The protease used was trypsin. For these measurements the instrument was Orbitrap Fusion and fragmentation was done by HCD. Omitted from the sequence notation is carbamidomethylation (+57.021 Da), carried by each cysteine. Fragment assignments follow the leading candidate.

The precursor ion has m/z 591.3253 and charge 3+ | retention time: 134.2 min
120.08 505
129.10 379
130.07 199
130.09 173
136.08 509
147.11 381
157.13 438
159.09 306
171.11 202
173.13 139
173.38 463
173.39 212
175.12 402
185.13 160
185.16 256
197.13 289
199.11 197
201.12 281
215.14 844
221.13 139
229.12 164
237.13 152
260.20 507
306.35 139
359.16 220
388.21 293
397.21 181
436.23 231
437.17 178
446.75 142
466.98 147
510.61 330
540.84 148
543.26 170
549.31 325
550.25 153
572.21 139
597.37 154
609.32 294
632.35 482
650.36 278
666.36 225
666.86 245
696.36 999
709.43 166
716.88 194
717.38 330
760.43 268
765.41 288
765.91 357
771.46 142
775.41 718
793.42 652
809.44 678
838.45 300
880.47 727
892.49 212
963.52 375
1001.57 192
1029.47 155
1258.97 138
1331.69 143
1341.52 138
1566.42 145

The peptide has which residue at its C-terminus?
Lysine (K).

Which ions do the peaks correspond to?
imm F 120.08
y1-H2O 129.10
y1-NH3 130.09
y1 147.11
internal AL-CO 157.13
internal VA 171.11
internal IS-CO 173.13
internal AL 185.13
internal LT-H2O 197.13
internal IS 201.12
internal LT 215.14
internal DI 229.12
b2 237.13
y2 260.20
b7-H2O^2 388.21
b7^2 397.21
b4 436.23
internal SSFD 437.17
b8^2 446.75
b5 549.31
y5 609.32
b6-H2O 632.35
b6 650.36
y6 696.36
b7-H2O 775.41
b7 793.42
y7 809.44
y8 880.47
b8 892.49
b9 963.52

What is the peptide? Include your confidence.
VHQALTE[Methyl]VAISSFDIK
Assignment confidence: 0.90

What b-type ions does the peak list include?
b2, b4, b5, b6, b7, b8 and b9.